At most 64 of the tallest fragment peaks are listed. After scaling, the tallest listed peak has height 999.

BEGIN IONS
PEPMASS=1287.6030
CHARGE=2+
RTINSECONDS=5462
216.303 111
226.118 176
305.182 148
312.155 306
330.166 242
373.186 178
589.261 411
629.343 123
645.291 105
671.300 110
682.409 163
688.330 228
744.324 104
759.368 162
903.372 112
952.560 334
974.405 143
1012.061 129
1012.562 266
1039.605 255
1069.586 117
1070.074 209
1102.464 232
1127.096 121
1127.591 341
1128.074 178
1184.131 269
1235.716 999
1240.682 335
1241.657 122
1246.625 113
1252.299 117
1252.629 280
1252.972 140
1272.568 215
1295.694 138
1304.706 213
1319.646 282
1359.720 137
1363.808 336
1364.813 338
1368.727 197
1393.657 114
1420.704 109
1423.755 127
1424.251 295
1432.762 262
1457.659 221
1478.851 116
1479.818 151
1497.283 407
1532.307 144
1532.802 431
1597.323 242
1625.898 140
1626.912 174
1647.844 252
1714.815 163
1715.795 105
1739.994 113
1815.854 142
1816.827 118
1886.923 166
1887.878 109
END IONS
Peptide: (+26)-QAFTDVATGSLGQGLGAAC(cam)GM(ox)AYTGK
How sure: tentative
Alternatives: -
Observed mass: 2573.191 Da
Matched peaks: 589.261 b5 | 1102.464 y11 | 688.330 b6 | 1457.659 y15 | 1272.568 y13 | 373.186 b3 | 226.118 b2 | 759.368 b7 | 305.182 y3 | 974.405 y9 | 1393.657 y15-64 | 903.372 y8 | 671.300 b6-17

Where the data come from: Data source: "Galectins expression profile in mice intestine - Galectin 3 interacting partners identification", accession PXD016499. Source species: Mus musculus. Jejunum enterocyte lysates (Triton X-100/NP40); lactose-agarose pull-down with on-bead trypsin/LysC digestion, or Gal3-His Ni-NTA pull-down, SDS-PAGE band, in-gel digestion, StageTip desalting; nanoLC-MS/MS on Q Exactive HF-X or Orbitrap Fusion. Conditions of this sample: strain: C57BL/6; material: jejunum enterocytes. Digested with trypsin. The data were collected using HCD fragmentation.